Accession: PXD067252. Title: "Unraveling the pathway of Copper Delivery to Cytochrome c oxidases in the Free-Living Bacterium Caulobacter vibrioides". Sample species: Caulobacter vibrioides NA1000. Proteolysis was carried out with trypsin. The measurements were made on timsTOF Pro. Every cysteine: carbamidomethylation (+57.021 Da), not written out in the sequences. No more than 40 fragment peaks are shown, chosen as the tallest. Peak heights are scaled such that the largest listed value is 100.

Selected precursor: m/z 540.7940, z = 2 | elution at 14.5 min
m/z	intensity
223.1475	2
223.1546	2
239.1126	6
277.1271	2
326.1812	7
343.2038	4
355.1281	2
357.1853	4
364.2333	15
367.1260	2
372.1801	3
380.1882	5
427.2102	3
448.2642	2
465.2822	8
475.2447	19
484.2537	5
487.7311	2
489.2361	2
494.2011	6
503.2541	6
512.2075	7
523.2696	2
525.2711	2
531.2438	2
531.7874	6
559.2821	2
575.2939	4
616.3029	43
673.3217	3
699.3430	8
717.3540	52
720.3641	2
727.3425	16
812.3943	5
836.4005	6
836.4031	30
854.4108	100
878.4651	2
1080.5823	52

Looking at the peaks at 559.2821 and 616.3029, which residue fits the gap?
The separation is 57.0208, consistent with glycine (G) at residue mass 57.0215.

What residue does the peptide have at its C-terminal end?
R = arginine.

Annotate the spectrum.
- 239.1126: int. HT
- 326.1812: y3-NH3
- 343.2038: y3
- 364.2333: b3
- 465.2822: b4
- 475.2447: y9-H2O++
- 484.2537: y9++
- 531.7874: prec-H2O++
- 559.2821: y5
- 616.3029: y6
- 699.3430: y7-H2O
- 717.3540: y7
- 720.3641: b7-H2O
- 836.4005: y8-H2O
- 854.4108: y8
- 1080.5823: prec

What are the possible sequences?
LIHTGSEPAR
Confidence: confident

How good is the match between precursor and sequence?
From the calculated m/z, 540.7935, an error of +1.0 ppm follows.